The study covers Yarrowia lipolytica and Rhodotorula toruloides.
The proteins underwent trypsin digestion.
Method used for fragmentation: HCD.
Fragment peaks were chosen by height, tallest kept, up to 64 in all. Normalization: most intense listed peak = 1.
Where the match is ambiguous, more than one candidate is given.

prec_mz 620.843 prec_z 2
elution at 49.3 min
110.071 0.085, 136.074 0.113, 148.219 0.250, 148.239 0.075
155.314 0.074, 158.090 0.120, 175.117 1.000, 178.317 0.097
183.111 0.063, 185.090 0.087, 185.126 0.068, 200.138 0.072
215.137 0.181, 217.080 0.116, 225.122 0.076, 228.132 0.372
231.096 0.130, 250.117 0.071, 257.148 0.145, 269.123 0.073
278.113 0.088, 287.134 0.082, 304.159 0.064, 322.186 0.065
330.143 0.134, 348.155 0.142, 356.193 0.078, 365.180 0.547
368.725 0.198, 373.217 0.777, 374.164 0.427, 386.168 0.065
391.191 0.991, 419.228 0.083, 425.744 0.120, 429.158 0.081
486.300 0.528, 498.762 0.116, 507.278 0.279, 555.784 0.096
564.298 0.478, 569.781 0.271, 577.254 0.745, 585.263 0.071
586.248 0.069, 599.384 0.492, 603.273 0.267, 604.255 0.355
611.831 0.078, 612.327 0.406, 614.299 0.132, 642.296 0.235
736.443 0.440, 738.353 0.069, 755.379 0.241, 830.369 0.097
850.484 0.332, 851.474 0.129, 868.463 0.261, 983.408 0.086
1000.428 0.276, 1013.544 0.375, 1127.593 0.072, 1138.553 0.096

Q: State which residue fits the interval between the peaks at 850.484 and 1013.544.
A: Peak-to-peak difference 163.060; matches tyrosine (Y), residue mass 163.063.

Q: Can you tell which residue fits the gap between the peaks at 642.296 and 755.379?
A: Difference 113.083, in line with leucine or isoleucine (L/I) (residue mass 113.084).

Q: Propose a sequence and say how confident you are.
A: INYNHLLPTR
Estimated confidence: 0.99
Alternatives: n/a

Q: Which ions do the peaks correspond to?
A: immonium H (110.071), immonium Y (136.074), y1-NH3 (158.090), y1 (175.117), a2 (200.138), b2 (228.132), internal NY-CO (250.117), internal NY (278.113), y3-NH3 (356.193), y6++ (368.725), y3 (373.217), b3-NH3 (374.164), b3 (391.191), y7++ (425.744), y4 (486.300), y8-NH3++ (498.762), y8++ (507.278), y9-NH3++ (555.784), y9++ (564.298), y5 (599.384), p-H2O++ (611.831), p-NH3++ (612.327), a5 (614.299), b5 (642.296), y6 (736.443), b6-NH3 (738.353), b6 (755.379), y7 (850.484), b7 (868.463), y8 (1013.544), y9 (1127.593)

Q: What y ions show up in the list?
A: y1, y3, y4, y5, y6, y7, y8 and y9.

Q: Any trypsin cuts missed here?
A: Count: 0.